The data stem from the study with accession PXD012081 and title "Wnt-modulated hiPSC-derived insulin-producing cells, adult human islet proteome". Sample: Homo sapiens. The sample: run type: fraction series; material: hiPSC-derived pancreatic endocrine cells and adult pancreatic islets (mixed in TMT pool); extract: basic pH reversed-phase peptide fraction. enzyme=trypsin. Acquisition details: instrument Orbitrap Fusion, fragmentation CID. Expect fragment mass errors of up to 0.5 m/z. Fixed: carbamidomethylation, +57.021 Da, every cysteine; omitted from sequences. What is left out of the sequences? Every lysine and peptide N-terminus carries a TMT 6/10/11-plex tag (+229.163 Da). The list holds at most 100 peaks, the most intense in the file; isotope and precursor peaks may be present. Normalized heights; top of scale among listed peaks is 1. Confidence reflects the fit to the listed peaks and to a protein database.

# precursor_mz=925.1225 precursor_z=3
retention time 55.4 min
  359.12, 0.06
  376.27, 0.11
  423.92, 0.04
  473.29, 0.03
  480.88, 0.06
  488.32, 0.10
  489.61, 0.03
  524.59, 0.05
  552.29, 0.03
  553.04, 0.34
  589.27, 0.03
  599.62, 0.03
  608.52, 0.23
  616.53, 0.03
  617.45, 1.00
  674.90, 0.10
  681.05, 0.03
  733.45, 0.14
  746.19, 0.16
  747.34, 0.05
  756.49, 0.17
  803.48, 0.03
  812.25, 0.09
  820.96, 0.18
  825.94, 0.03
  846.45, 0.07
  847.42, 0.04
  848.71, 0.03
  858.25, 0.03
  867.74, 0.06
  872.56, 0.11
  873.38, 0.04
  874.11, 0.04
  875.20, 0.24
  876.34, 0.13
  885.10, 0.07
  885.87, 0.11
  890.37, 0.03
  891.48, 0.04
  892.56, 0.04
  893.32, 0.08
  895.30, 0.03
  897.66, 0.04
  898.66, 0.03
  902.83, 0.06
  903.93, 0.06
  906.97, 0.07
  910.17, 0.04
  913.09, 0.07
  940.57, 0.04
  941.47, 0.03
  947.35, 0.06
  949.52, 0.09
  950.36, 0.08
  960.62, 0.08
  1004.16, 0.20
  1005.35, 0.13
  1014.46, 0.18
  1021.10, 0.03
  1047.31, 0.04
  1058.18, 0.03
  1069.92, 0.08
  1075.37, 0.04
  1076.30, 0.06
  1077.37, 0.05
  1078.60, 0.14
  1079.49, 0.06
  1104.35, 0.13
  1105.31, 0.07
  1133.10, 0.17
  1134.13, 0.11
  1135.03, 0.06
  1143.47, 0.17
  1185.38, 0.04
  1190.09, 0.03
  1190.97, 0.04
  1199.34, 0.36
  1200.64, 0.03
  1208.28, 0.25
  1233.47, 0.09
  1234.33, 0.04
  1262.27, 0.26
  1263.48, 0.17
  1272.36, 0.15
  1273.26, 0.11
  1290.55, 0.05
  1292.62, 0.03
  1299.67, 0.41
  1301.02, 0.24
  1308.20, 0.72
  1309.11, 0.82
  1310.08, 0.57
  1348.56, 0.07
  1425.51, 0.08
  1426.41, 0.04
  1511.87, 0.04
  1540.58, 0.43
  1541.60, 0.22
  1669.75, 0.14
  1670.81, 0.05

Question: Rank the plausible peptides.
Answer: EEEEEEEEYDEGSNLKK (0.99)

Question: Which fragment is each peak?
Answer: 617.45 [y7 2+ or b3], 1540.58 [b10], 1199.34 [b16 2+], 553.04 [y6 2+], 1262.27 [b8], 1208.28 [y16 2+], 875.20 [b5], 1541.60 [b10 M+1], 1004.16 [b6], 820.96 [y10 2+], 1014.46 [y13 2+], 1133.10 [b7], 756.49 [y9 2+], 1143.47 [y15 2+], 746.19 [b4], 1669.75 [b11], 733.45 [y2], 1104.35 [y6], 876.34 [b5 M+1], 1005.35 [b6 M+1], 376.27 [y1], 885.87 [y11 2+], 1134.13 [b7 M+1], 488.32 [b2], 674.90 [y8 2+], 1233.47 [y7], 1425.51 [b9], 1069.92 [y14-H2O 2+], 960.62 [y4], 1105.31 [y6 M+1], 1348.56 [y8], 846.45 [y3], 1670.81 [b11 M+1], 747.34 [b4 M+1], 1234.33 [y7 M+1], 847.42 [y3 M+1], 1426.41 [b9 M+1], 1511.87 [y9], 589.27 [a3]

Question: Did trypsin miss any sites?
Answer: Missed cleavage count: 1; located after K16.

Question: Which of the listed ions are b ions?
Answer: b2, b4, b5, b6, b7, b8, b9, b10, b11 and b16.